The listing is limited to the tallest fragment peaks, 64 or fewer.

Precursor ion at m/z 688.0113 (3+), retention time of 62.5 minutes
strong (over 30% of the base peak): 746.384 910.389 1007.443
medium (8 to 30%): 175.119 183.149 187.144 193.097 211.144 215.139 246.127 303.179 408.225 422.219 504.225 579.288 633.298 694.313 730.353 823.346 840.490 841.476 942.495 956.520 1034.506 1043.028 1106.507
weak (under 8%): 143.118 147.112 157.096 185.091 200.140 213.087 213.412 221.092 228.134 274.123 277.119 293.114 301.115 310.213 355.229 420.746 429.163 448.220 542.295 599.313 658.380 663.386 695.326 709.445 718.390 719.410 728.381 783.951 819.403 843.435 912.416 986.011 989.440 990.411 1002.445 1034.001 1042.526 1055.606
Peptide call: FGKN[+0.9840]GGAIPIVPSEDFEQR
Assignment confidence: fairly high, 95%
Formula: C92H140N24O30 | Precursor mass error: -2.3 ppm | Bonds covered: 11 of 18 | Protein match: glutamate dehydrogenase [NAD(P)(+)] (DPMN_024306, A0A9D4LPJ0) | Observed mass: 2061.012 Da | Order not shown by the fragments: F1-N4, G5-A7, S13-E14, F16-E17
Explained peaks: 175.119 = y1, 303.179 = y2, 579.288 = y4, 694.313 = y5, 910.389 = y7, 1007.443 = y8, 504.225 = y8(2+), 1106.507 = y9, 448.220 = b4, 633.298 = b7, 746.384 = b8, 843.435 = b9, 422.219 = b9(2+), 956.520 = b10, 989.440 = y8-18, 990.411 = y8-17, 728.381 = b8-18, 718.390 = a8, 157.096 = internal PS-28, 183.149 = internal IP-28, 185.091 = internal PS, 211.144 = internal IP, 277.119 = internal FE, 301.115 = internal N[+0.9840]GGA, 310.213 = internal PIV, 429.163 = internal PSED

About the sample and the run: Species of origin: Dreissena polymorpha. Proteogenomic study of zebra mussel hemolymph combining RNA-seq-derived protein databases with shotgun proteomics to discover immune proteins in hemocytes and plasma. Four hemolymph-derived protein samples were analysed. The proteins underwent trypsin digestion. Data acquired on Q Exactive.